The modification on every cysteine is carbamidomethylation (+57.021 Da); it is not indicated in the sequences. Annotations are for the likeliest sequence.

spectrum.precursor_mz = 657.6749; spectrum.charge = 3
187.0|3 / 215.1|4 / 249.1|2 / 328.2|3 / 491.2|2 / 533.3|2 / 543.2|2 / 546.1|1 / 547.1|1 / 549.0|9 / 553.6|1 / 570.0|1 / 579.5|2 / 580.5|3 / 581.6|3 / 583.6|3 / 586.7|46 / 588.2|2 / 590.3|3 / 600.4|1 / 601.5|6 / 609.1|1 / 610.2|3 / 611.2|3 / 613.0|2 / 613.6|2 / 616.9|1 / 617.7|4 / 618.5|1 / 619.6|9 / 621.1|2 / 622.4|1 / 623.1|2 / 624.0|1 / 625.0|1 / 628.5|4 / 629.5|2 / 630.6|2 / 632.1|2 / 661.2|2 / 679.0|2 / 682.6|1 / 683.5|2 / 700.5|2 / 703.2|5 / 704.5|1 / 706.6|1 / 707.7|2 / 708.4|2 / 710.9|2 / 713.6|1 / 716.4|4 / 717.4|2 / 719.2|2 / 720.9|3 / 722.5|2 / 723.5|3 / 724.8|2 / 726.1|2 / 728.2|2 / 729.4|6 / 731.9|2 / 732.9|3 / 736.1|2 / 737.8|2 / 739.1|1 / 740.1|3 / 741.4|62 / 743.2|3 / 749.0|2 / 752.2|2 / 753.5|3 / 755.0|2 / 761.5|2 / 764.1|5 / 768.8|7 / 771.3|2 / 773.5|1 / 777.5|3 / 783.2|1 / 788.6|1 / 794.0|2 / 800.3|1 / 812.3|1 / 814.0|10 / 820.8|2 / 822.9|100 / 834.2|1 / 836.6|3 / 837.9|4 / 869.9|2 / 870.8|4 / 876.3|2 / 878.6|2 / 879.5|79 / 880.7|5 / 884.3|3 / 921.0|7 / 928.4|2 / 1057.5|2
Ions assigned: b2 215.1, b3 328.2, b4 491.2, y13 3+ 549.0, y14 3+ 586.7, y15 3+ 619.6, y6 708.4, y12 2+ 741.4, y13 2+ 822.9, y7 836.6
Rank 1: DVLYCTRVQKERFASV
Match confidence: confident, 99%
Modified residues: only the fixed ones; Elemental formula: C86H139N25O26S; Theoretical neutral mass: 1970.0044 Da; Species: Schizosaccharomyces pombe; Order not shown by the fragments: C5-Q9, E11-V16

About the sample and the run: This sample is of Schizosaccharomyces pombe OY26 origin. Sample details: strain: oy26; material: whole cell lysate; extract: in-gel digest with AspN. The protein sample was treated with Asp-N for digestion. Instrument and fragmentation method: LTQ Orbitrap Elite, CID. The fragment scans are low resolution (about ±0.5 m/z).